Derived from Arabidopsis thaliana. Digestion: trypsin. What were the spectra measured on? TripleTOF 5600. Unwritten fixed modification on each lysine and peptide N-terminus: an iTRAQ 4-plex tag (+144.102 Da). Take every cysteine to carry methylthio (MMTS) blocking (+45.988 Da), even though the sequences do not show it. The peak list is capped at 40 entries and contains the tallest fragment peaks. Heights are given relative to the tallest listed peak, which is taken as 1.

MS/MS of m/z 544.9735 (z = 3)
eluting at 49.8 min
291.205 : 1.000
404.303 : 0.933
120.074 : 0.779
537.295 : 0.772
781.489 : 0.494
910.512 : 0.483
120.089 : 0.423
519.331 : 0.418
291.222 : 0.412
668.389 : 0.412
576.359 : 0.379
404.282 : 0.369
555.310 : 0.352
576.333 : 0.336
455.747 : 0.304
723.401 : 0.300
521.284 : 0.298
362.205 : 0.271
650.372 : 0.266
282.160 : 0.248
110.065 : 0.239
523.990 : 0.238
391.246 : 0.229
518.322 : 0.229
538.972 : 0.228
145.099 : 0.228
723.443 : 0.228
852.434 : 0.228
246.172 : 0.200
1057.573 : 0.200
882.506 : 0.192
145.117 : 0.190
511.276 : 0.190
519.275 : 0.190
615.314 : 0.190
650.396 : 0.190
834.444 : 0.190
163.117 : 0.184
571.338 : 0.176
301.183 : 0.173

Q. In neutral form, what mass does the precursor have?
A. It is 1631.899 Da, since (m/z − 1.00728) × 3 gives that value.

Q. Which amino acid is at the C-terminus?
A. Lysine, symbol K.

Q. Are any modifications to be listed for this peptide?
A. No modifications to list.

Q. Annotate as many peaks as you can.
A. 404.303 = y2 +IK; 519.331 = y3 +D; 723.401 = y5 +FG; 362.205 = y5++; 555.310 = b4; 668.389 = b5 +L; 391.246 = b6++ +L; 910.512 = b7 +E; 1057.573 = b8 +F; 615.314 = b10++ +GD; 834.444 = y6-H2O; 537.295 = b4-H2O; 650.372 = b5-H2O; 538.972 = prec-H2O+++

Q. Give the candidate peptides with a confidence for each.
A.
  HTATLLEFGDIK, very high

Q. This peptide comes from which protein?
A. Alpha-aminoadipic semialdehyde synthase (LKR/SDH, Q9SMZ4), residues 992 to 1003; number of other genes with the same peptide: 4.

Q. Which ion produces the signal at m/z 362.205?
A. The ion at m/z 362.205 is y5++, corresponding to the last 5 residues (FGDIK), charge 2+.

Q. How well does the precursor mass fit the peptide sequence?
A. With a calculated m/z of 544.9782, the error comes to -8.5 ppm.